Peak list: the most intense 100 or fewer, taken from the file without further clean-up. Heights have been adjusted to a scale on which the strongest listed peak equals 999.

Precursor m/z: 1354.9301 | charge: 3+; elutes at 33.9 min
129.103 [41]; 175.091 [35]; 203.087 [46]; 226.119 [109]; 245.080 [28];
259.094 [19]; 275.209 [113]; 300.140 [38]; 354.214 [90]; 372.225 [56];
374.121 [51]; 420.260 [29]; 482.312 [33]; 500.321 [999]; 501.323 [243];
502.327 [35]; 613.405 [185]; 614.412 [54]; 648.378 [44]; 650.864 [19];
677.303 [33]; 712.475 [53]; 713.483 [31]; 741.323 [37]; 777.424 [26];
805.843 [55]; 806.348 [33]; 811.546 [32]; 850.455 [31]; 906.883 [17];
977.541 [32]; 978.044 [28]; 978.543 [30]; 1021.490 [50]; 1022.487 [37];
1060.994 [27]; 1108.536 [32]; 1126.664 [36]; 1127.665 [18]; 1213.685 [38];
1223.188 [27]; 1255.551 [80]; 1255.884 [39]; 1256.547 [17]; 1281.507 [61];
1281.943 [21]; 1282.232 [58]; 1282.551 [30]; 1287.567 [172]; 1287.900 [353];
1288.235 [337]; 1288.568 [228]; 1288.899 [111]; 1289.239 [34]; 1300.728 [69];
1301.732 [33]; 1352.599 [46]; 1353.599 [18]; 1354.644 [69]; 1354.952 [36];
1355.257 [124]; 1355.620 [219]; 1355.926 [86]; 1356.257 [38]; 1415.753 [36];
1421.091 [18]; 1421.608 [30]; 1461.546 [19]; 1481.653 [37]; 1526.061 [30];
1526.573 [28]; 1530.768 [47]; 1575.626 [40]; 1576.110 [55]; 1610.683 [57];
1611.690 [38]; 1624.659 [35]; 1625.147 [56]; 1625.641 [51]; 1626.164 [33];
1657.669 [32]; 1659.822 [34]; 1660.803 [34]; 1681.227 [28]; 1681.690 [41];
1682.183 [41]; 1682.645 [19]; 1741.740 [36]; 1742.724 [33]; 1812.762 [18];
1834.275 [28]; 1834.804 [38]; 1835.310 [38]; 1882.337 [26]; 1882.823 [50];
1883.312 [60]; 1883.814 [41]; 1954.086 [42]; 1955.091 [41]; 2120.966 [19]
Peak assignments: y2 275.21; y4 500.32; y5 613.41; y6 712.48; y7 811.55; y10 1126.66; y11 1213.69; y12 1300.73; y12++ 650.86; y13 1415.75; y14 1530.77; y15 1659.82; y33++ 1882.34; y34+++ 1287.57; b2 203.09; b3 300.14; b8 850.46; b10 1108.54; b16 1812.76; b16++ 906.88; y1-H2O 129.10; y4-H2O 482.31; a2 175.09; int PQ 226.12; int ED 245.08; int EE 259.09; int PQK 354.21; int EED 374.12; int PPPK 420.26; int PPPKEV 648.38; y4 13C 501.32; y4 13C2 502.33; y5 13C 614.41; y6 13C 713.48; y10 13C 1127.67; y34+++ 13C 1287.90; y34+++ 13C2 1288.24; y34+++ 13C3 1288.57; y12 13C 1301.73; y33++ 13C 1882.82; y33++ 13C2 1883.31; y33++ 13C3 1883.81
Leading candidate: MAPPPKEVEEDSEDEEMSEDEEDDSSGEEVVIPQKK 0.99
Modifications: none
Molecular formula: C166H260N40O74S2
Calculated monoisotopic mass: 4061.7253 Da
Error: +10.6 ppm
Share of listed intensity explained: 61%
Bond coverage: 16 of 35
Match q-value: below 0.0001
From protein: Nucleolin (NCL, P19338)
Protein positions: 17-52
Species: Homo sapiens
Measured neutral mass: 4061.768 Da
Order not shown by the fragments: M1-A2, P4-V8, D11-E16, M17-E21, G27-E29, P33-Q34

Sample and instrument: Species: Homo sapiens. Affinity purification-mass spectrometry to identify proteins interacting with the m6A demethylase ALKBH5. HA-tagged ALKBH5 was expressed in human 293T cells, and nuclear extracts were purified with anti-HA antibody. Sample conditions: strain: HEK293T; material: nuclear extract; genotype: overexpression of HA-tagged ALKBH5; treatment: anti-HA affinity purification (bait HA-ALKBH5); medium: DMEM with 10% fetal bovine serum; extract: anti-HA immunoprecipitate, in-gel. Enzymatic digestion was performed using trypsin. Recorded with HCD fragmentation (instrument: Q Exactive).